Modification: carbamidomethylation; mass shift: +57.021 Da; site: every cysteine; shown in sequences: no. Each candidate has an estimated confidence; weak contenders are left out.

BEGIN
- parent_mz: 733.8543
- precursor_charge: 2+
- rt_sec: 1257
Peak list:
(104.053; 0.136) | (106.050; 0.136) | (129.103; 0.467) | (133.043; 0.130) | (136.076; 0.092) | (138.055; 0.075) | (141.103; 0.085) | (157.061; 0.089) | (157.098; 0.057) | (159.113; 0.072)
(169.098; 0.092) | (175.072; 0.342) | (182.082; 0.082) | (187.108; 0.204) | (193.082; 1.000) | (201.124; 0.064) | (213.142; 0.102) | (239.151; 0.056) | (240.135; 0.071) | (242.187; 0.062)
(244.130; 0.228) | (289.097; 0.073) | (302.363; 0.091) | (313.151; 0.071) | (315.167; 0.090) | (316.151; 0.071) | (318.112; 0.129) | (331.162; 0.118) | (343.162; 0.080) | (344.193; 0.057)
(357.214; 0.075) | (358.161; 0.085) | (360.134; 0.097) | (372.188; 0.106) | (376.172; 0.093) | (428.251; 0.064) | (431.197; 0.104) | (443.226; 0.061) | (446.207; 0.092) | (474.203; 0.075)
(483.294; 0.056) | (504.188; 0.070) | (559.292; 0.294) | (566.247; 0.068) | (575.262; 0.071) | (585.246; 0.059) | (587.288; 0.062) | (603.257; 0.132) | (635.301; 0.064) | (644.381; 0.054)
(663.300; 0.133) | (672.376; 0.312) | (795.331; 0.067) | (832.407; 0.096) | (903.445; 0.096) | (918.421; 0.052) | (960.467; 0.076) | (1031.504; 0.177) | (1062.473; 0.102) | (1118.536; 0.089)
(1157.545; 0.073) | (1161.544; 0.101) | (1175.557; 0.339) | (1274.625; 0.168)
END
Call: IKDAMICAGASGVSS - near certain, 99%
Chemical formula: C59H103N17O22S2
Monoisotopic mass: 1465.6905 Da
Intensity explained: 70%
Bond coverage: 13 of 14
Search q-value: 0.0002
Source protein: Chymotrypsinogen A (P00766)
Location: 176-190
Peak annotations: y1 = 106.050, y2 = 193.082, y8 = 635.301, y9 = 795.331, b2 = 242.187, b3 = 357.214, b4 = 428.251, b5 = 559.292, b6 = 672.376, b7 = 832.407, b8 = 903.445, b9 = 960.467, b10 = 1031.504, b11 = 1118.536, b12 = 1175.557, b13 = 1274.625, y2-18 = 175.072, y4-18 = 331.162, b12-18 = 1157.545, a6 = 644.381, internal GV-28 = 129.103, internal GV = 157.098, internal VS-28 = 159.113, internal VS-18 = 169.098, internal VS = 187.108, internal KD = 244.130, internal CAG = 289.097, internal KDA = 315.167, internal DAM = 318.112, internal CAGA = 360.134, internal DAMI = 431.197, internal KDAM = 446.207, immonium M = 104.053, immonium C(cam) = 133.043

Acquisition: Sample source (organism): Legionella pneumophila. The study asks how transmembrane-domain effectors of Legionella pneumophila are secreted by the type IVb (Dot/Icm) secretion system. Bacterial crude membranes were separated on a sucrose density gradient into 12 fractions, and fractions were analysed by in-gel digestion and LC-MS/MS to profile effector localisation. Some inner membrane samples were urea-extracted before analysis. Enzyme: trypsin. MS2 spectra: HCD, acquired on Q Exactive.